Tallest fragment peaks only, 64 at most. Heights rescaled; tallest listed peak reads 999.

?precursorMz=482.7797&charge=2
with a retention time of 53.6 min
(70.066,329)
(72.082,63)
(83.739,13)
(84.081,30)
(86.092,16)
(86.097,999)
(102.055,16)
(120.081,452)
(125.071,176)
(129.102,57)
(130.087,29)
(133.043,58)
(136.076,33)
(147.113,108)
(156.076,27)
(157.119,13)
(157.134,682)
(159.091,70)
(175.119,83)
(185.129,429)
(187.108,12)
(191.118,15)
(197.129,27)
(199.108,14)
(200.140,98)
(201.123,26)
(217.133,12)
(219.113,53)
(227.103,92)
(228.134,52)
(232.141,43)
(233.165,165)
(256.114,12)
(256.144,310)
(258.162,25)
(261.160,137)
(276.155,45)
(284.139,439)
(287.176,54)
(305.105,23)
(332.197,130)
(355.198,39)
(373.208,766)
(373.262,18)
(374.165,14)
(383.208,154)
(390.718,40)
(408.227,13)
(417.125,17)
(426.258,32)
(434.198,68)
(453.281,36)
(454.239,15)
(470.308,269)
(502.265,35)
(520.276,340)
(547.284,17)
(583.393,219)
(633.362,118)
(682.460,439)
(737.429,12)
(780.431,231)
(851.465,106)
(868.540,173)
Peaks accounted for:
147.113  y(1)+
276.155  y(2)+
373.208  y(3)+
520.276  y(4)+
633.362  y(5)+
780.431  y(6)+
390.718  y(6)++
851.465  y(7)+
185.129  b(2)+
332.197  b(3)+
129.102  y(1)-H2O+
130.087  y(1)-NH3+
355.198  y(3)-H2O+
502.265  y(4)-H2O+
157.134  a(2)+
191.118  int AF-CO
199.108  int PE-CO
219.113  int AF
227.103  int PE
233.165  int FL-CO
261.160  int FL
408.227  int FLF
70.066  P immonium
84.081  K-NH3 immonium
86.097  L/I immonium
102.055  E immonium
120.081  F immonium
Interpretation: LAFLFPEK (prob. 99%)
Modifications: none
Elemental formula: C49H73N9O11
Precursor error: +2.0 ppm
Backbone bonds with an ion: 7 of 7
Protein match: Putative hydroxypyruvate isomerase (PSYICH_LOCUS4143, A0A9P0CNW0)
Species: Psylliodes chrysocephalus
Residues the ladder does not order: none

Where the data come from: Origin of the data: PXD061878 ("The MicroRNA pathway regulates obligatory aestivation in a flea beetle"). Species sampled: Psylliodes chrysocephalus. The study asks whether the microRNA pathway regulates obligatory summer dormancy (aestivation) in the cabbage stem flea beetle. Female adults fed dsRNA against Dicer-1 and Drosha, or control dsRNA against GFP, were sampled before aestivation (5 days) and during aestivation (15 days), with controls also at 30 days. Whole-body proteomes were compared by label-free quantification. The sample: material: whole body, adult females (pool of 4). Digestion was done with trypsin. Spectra from Q Exactive, fragmentation method HCD.